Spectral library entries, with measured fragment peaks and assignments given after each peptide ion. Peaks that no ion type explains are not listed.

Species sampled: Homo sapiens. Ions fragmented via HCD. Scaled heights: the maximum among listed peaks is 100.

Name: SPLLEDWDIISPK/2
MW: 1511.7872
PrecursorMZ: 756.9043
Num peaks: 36
129.103 38 y1-H2O
130.087 9 y1-NH3
147.114 25 y1
157.098 73 a2
159.092 14 immonium W
183.150 39 internal PL-CO
185.093 74 b2
199.181 23 internal LL-CO
201.125 11 internal IS
211.145 35 internal PL
226.156 13 y2-H2O
227.177 8 internal LL
229.119 9 internal DI
244.167 33 y2
280.168 43 b3-H2O
298.178 100 b3
302.115 8 internal DW
324.231 6 internal PLL
331.199 71 y3
358.163 7 internal LED
383.265 27 a4
411.262 23 b4
417.143 13 internal DWD
426.272 7 y4-H2O
444.284 13 y4
546.188 8 internal EDWD
557.367 27 y5
655.341 7 b6
672.404 9 y6
858.482 39 y7
956.452 10 b8
973.504 31 y8
1084.540 11 y9-H2O
1102.553 83 y9
1215.639 46 y10
1328.710 28 y11
Reliability: 0.99

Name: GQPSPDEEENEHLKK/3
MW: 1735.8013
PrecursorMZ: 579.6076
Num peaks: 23
129.103 9 y1-H2O
130.087 3 y1-NH3
147.113 11 y1
157.097 16 internal PS-CO
158.093 3 a2
167.082 2 internal PS-H2O
169.061 100 b2-NH3
185.092 20 internal PS
186.088 95 b2
213.087 4 internal PD
275.208 9 y2
342.131 3 internal PDE
388.294 3 y3
397.176 2 internal PSPD
517.912 3 y13+++
525.353 7 y4
526.217 2 internal PSPDE
654.395 3 y5
684.326 26 y11++
727.846 4 y12++
767.359 3 y13-H2O++
768.434 3 y6
776.368 64 y13++
Reliability: 0.99